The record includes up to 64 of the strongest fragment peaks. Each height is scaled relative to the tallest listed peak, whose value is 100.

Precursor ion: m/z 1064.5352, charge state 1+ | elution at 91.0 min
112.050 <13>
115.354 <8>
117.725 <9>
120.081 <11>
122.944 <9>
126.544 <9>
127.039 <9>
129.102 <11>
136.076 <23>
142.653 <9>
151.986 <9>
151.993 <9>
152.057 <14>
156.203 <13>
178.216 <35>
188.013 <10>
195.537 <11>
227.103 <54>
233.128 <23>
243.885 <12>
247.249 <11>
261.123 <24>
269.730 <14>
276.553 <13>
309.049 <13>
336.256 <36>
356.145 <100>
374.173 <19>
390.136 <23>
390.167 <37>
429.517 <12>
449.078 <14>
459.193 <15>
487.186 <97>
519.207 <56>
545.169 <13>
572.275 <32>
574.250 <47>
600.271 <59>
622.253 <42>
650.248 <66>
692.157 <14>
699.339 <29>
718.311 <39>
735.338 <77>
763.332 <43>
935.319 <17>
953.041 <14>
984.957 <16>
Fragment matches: b2 +YP 261.123 | b3 +E 390.167 | b4 +E 519.207 | b5 +M 650.248 | b6 +I 763.332 | a2 233.128 | a5 622.253 | a6 735.338 | int(PEE) 356.145 | int(EMI) 374.173 | int(PEEM) 487.186 | int(PEEMI) 600.271 | int(PEEMIV) 699.339 | immonium Y 136.076
Assignment: YPEEMIVAL, near certain
PTMs: none
Precursor error: +1.8 ppm
Intensity explained: 54%
Cleavages seen: 5 of 8
Protein: Regulation of nuclear pre-mRNA domain-containing protein 2 (RPRD2, Q5VT52)
Protein positions: 133-141
Organism: Homo sapiens
Neutral mass: 1063.528 Da
Order not shown by the fragments: Y1-P2, V7-L9

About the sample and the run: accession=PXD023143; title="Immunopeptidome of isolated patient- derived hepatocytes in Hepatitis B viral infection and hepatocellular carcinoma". The specimen is from Homo sapiens. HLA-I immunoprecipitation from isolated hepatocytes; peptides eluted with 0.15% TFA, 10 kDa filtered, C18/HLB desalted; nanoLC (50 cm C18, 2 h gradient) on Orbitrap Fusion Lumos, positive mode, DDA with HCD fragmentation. Conditions of this sample: extract: HLA-I bound peptides (immunoprecipitation). The peptides were analyzed without enzymatic digestion. Instrument = Orbitrap Fusion Lumos; fragmentation = HCD.